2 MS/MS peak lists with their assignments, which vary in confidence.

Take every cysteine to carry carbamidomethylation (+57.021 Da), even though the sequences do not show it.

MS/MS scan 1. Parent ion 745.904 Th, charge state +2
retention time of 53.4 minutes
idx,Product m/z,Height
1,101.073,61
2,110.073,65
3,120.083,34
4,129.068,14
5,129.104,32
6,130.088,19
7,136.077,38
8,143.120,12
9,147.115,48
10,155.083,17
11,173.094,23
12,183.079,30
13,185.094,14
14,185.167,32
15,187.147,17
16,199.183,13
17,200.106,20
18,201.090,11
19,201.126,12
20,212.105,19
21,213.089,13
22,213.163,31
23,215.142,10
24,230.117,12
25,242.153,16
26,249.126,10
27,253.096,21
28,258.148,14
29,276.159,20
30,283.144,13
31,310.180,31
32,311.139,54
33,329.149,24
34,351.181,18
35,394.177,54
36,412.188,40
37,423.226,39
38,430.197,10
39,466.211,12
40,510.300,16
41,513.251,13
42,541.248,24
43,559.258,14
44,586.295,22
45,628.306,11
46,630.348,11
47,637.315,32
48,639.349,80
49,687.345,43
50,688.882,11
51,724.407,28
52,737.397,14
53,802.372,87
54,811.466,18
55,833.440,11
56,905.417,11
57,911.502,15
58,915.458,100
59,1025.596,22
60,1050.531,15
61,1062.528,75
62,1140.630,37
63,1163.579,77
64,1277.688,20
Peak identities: 147.115 -> y1; 310.180 -> y2; 510.300 -> y4; 811.466 -> y7; 1025.596 -> y9; 1140.630 -> y10; 1277.688 -> y11; 639.349 -> y11 2+; 688.882 -> y12 2+; 351.181 -> b3; 466.211 -> b4; 129.104 -> y1-H2O; 130.088 -> y1-NH3; 630.348 -> y11-H2O 2+; 1050.531 -> b10-H2O; 737.397 -> prec-NH3 2+; 110.073 -> immonium H; 136.077 -> immonium Y
Match: (carb)-AVHDTLSTISLYK
Confidence in the match: 70%
Next best: none

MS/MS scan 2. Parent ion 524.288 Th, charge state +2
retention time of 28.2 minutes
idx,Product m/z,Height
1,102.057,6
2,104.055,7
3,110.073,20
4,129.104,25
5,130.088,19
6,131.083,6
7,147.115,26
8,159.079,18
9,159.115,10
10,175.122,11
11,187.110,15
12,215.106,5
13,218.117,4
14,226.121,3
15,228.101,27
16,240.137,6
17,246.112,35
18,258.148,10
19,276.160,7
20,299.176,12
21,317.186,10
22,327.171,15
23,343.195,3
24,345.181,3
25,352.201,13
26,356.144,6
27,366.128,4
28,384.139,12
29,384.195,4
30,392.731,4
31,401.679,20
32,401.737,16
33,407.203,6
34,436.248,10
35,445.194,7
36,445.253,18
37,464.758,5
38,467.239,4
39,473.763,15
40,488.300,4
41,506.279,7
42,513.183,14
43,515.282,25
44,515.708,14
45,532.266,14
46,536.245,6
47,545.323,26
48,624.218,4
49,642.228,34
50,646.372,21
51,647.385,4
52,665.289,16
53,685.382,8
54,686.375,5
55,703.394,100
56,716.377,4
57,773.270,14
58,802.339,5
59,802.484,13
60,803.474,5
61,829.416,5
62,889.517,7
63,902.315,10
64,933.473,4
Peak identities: 175.122 -> y1; 488.300 -> y4; 545.323 -> y5; 646.372 -> y6; 703.394 -> y7; 352.201 -> y7 2+; 401.737 -> y8 2+; 445.253 -> y9 2+; 473.763 -> y10 2+; 159.079 -> b2; 246.112 -> b3; 345.181 -> b4; 685.382 -> y7-H2O; 343.195 -> y7-H2O 2+; 392.731 -> y8-H2O 2+; 436.248 -> y9-H2O 2+; 464.758 -> y10-H2O 2+; 228.101 -> b3-H2O; 327.171 -> b4-H2O; 384.195 -> b5-H2O; 131.083 -> a2; 218.117 -> a3; 317.186 -> a4; 515.282 -> prec-H2O 2+; 159.115 -> internal-SV-CO; 187.110 -> internal-SV; 240.137 -> internal-VGT-H2O; 258.148 -> internal-VGT
Match: TGSVGTGANKR
Confidence in the match: 99%
Next best: none
Residues the ladder does not order: A8-K10

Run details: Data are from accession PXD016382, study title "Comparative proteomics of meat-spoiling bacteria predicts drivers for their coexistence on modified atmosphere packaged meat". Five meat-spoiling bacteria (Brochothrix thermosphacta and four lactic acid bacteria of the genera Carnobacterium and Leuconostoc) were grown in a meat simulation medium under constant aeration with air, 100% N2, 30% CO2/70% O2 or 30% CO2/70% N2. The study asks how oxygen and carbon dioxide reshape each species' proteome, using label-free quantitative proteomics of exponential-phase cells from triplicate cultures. Conditions of this sample: material: bacterial cells; medium: meat simulation medium; time: exponential growth phase. The digesting enzyme was trypsin. Acquisition: HCD on Q Exactive HF-X.